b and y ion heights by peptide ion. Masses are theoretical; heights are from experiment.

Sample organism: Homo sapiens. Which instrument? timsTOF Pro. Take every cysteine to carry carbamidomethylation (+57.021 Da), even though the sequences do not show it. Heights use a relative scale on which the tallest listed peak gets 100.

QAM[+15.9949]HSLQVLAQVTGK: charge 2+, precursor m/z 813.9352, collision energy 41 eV
```text
305.182/100% "y3"
347.138/71% "b3"
404.250/83% "y4"
484.197/22% "b4"
532.309/59% "y5"
571.229/37% "b5"
603.346/41% "y6"
684.313/37% "b6"
716.430/95% "y7"
812.372/68% "b7"
815.499/34% "y8"
911.440/53% "b8"
943.557/20% "y9"
1024.524/65% "b9"
1056.641/31% "y10"
1095.562/31% "b10"
1143.673/74% "y11"
1223.620/19% "b11"
1280.732/10% "y12"
1322.688/20% "b12"
```

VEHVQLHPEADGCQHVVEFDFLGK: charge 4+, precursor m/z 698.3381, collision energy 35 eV
```text
229.118/38% "b2"
317.218/19% "y3"
366.177/100% "b3"
464.287/36% "y4"
465.246/51% "b4"
535.275/32% "b9++"
579.314/35% "y5"
593.304/43% "b5"
628.307/22% "b11++"
656.818/45% "b12++"
706.388/46% "b6"
726.382/41% "y6"
736.833/41% "b13++"
800.862/47% "b14++"
825.883/34% "y14++"
843.447/41% "b7"
855.425/43% "y7"
861.401/13% "y15++"
869.392/66% "b15++"
918.926/17% "b16++"
954.493/43% "y8"
974.449/22% "y17++"
1042.978/17% "y18++"
1053.562/21% "y9"
1106.516/14% "b19++"
1163.550/15% "y20++"
1164.029/34% "b20++"
1190.620/14% "y10"
1312.628/39% "b12"
```

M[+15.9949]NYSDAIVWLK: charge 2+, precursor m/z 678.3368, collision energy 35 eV
```text
260.197/36% "y2"
262.086/56% "b2"
425.149/32% "b3"
446.276/85% "y3"
512.181/12% "b4"
545.345/67% "y4"
627.208/19% "b5"
658.429/25% "y5"
698.245/37% "b6"
729.466/38% "y6"
811.329/20% "b7"
844.493/39% "y7"
910.398/21% "b8"
931.525/100% "y8"
1094.588/21% "y9"
1096.477/10% "b9"
1208.631/5% "y10"
```

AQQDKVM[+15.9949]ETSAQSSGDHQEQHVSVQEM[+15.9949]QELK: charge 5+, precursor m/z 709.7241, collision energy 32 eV
```text
200.103/88% "b2"
260.197/75% "y2"
461.221/53% "y7++"
567.758/60% "b10++"
664.333/24% "y5"
667.306/100% "b12++"
670.352/10% "b6"
672.335/66% "y11++"
736.364/39% "y12++"
754.338/43% "b14++"
793.376/58% "y6"
800.885/72% "y13++"
817.387/72% "b7"
908.892/83% "b17++"
921.435/29% "y7"
933.444/80% "y15++"
946.430/34% "b8"
1019.468/48% "y17++"
1062.984/10% "y18++"
1106.500/44% "y19++"
1107.535/47% "y9"
1364.609/47% "y24++"
```

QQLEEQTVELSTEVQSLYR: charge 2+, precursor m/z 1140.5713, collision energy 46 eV
```text
257.124/94% "b2"
338.182/30% "y2"
370.208/93% "b3"
451.266/81% "y3"
499.251/56% "b4"
538.298/78% "y4"
628.294/45% "b5"
666.357/66% "y5"
756.352/100% "b6"
765.425/24% "y6"
857.400/26% "b7"
894.468/27% "y7"
956.468/27% "b8"
995.516/26% "y8"
1082.548/52% "y9"
1085.511/14% "b9"
1195.632/30% "y10"
1198.595/65% "b10"
1285.627/53% "b11"
1324.674/49% "y11"
1652.849/57% "y14"
```

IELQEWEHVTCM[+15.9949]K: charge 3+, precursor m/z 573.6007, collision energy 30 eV
```text
243.134/29% "b2"
294.148/15% "y2"
356.218/33% "b3"
454.179/37% "y3"
484.277/29% "b4"
533.254/28% "b8++"
553.742/23% "y8++"
555.227/100% "y4"
618.263/88% "y9++"
654.295/40% "y5"
738.834/82% "y11++"
791.354/23% "y6"
803.355/38% "y12++"
920.396/21% "y7"
1106.476/11% "y8"
1235.518/29% "y9"
1363.577/24% "y10"
```

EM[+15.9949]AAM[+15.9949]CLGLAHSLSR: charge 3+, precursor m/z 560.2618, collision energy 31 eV
```text
262.151/47% "y2"
277.085/41% "b2"
300.167/82% "y5++"
335.685/60% "y6++"
348.122/7% "b3"
375.235/32% "y3"
419.159/45% "b4"
420.738/89% "y8++"
462.267/72% "y4"
477.280/79% "y9++"
557.295/58% "y10++"
566.195/15% "b5"
599.326/63% "y5"
630.813/89% "y11++"
666.332/53% "y12++"
670.363/96% "y6"
701.850/62% "y13++"
726.226/44% "b6"
783.447/30% "y7"
840.469/100% "y8"
896.331/15% "b8"
953.553/38% "y9"
1009.415/28% "b9"
1113.583/35% "y10"
```

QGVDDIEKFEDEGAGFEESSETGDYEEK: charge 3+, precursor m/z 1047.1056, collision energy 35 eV
```text
285.156/78% "b3"
638.788/60% "b11++"
683.288/58% "y5"
701.778/55% "y12++"
740.310/63% "y6"
757.336/64% "b7"
767.339/78% "b14++"
795.850/16% "b15++"
885.431/30% "b8"
970.400/76% "y8"
989.887/90% "y18++"
998.426/81% "b18++"
1057.432/87% "y9"
1286.528/69% "b24++"
1402.549/100% "y12"
```

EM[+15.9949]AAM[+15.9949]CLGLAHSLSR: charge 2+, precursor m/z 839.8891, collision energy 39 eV
```text
175.119/38% "y1"
262.151/30% "y2"
277.085/31% "b2"
348.122/15% "b3"
375.235/20% "y3"
419.159/57% "b4"
462.267/100% "y4"
566.195/11% "b5"
599.326/50% "y5"
670.363/53% "y6"
726.226/32% "b6"
783.447/39% "y7"
839.310/36% "b7"
840.469/64% "y8"
896.331/14% "b8"
953.553/27% "y9"
1009.415/23% "b9"
1080.452/21% "b10"
1113.583/28% "y10"
1217.511/27% "b11"
1260.619/21% "y11"
1331.656/11% "y12"
1402.693/26% "y13"
```

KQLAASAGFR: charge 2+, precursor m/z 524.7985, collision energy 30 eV
```text
370.245/11% "b3"
441.282/12% "b4"
450.246/19% "y4"
537.278/45% "y5"
608.315/100% "y6"
679.352/88% "y7"
727.410/36% "b8"
792.436/83% "y8"
920.495/63% "y9"
```

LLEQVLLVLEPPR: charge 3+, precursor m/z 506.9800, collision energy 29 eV
```text
227.175/29% "b2"
272.172/21% "y2"
356.218/30% "b3"
369.224/27% "y3"
484.277/26% "b4"
498.267/24% "y4"
583.345/32% "b5"
611.351/100% "y5"
696.429/17% "b6"
710.420/49% "y6"
809.513/19% "b7"
823.504/33% "y7"
908.582/10% "b8"
936.588/26% "y8"
```

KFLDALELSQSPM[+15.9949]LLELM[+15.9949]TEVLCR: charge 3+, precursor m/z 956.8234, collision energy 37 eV
```text
335.150/24% "y2"
389.255/46% "b3"
448.234/94% "y3"
462.717/47% "y7++"
504.282/45% "b4"
509.284/37% "b9++"
519.260/34% "y8++"
547.302/39% "y4"
575.319/43% "b5"
583.781/54% "y9++"
616.830/19% "b11++"
640.323/40% "y10++"
676.345/8% "y5"
688.403/100% "b6"
696.865/51% "y11++"
738.874/77% "b13++"
777.392/77% "y6"
795.416/55% "b14++"
817.445/29% "b7"
818.909/45% "y13++"
851.958/83% "b15++"
916.479/48% "b16++"
924.428/41% "y7"
926.454/60% "y15++"
930.529/28% "b8"
969.970/21% "y16++"
973.021/51% "b17++"
1017.562/43% "b9"
1037.512/40% "y8"
1046.539/58% "b18++"
1097.063/54% "b19++"
1145.620/43% "b10"
1161.584/71% "b20++"
1166.554/40% "y9"
1183.094/48% "y20++"
1211.118/31% "b21++"
1232.652/23% "b11"
1267.660/20% "b22++"
1279.638/55% "y10"
1329.705/9% "b12"
```

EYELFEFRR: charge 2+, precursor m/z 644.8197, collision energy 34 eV
```text
293.113/100% "b2"
422.156/54% "b3"
478.288/48% "y3"
535.240/29% "b4"
607.331/50% "y4"
754.399/5% "y5"
867.484/31% "y6"
996.526/24% "y7"
1114.520/11% "b8"
```